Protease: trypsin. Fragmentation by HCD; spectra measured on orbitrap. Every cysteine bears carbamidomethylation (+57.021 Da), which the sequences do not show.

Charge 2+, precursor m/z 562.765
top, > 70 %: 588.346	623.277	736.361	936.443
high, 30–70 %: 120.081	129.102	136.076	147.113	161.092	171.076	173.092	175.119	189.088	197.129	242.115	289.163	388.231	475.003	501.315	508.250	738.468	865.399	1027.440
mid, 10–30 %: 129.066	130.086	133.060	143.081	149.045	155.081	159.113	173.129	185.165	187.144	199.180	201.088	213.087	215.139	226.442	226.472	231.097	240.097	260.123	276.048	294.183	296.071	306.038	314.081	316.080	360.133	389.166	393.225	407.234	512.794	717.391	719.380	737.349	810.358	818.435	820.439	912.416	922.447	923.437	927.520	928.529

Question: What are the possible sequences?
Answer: STAEIDDAFR - confident

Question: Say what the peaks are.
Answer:
120.08,immonium F
161.09,a2
171.08,b2-18
175.12,y1
189.09,b2
242.12,b3-18
260.12,b3
389.17,b4
393.23,y3
508.25,y4
623.28,y5
736.36,y6
865.40,y7
936.44,y8

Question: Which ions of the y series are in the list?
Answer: y1, y3, y4, y5, y6, y7 and y8.

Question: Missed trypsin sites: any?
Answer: Count: 0.

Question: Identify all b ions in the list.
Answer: b2, b3 and b4.

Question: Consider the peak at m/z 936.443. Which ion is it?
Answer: Peak at m/z 936.443, assigned y8: the last 8 residues (AEIDDAFR), charge 1+.